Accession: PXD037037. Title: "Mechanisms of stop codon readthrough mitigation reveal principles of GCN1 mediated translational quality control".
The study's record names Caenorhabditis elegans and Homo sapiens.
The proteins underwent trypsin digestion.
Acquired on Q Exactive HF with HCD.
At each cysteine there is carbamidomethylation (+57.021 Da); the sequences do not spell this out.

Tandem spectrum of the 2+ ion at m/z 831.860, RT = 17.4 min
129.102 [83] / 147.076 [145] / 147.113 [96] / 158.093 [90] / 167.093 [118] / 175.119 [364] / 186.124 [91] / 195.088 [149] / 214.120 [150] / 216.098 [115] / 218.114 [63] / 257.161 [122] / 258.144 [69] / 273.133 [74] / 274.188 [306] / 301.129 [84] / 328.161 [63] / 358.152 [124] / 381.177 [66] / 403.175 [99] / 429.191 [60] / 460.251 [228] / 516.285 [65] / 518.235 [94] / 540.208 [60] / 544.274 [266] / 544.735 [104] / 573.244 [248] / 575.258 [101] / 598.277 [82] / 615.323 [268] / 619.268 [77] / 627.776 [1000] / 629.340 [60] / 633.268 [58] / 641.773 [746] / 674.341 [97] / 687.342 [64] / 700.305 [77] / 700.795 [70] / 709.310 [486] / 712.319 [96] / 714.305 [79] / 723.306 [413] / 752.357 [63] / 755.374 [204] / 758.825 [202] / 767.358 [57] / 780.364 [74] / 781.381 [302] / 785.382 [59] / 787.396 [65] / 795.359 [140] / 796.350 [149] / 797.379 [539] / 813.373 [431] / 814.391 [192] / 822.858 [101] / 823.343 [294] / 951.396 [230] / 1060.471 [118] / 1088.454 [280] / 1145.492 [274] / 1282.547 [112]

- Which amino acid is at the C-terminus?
  Q = glutamine.

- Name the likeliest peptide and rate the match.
  MRDQYEQHGHYAQ
Chance of being right: 0.99

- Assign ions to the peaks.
  147.076 y1, 218.114 y2, 358.152 internal-GHY, 381.177 y3, 403.175 b3, 429.191 internal-GHYA, 518.235 y4, 544.735 b8^2, 573.244 b9^2, 575.258 y5, 633.268 b10-NH3^2, 641.773 b10^2, 712.319 y6, 714.305 b11-H2O^2, 723.306 b11^2, 758.825 b12^2, 822.858 precursor-H2O^2, 823.343 b6, 951.396 b7, 1060.471 a8, 1088.454 b8, 1145.492 b9, 1282.547 b10

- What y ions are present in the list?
  y1, y2, y3, y4, y5 and y6.

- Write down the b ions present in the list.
  b3, b6, b7, b8, b9, b10, b11 and b12.

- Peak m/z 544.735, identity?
  Assignment for m/z 544.735: b8^2, i.e. the first 8 residues (MRDQYEQH), charge 2+.

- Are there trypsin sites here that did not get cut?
  Missed sites: 1, after R2.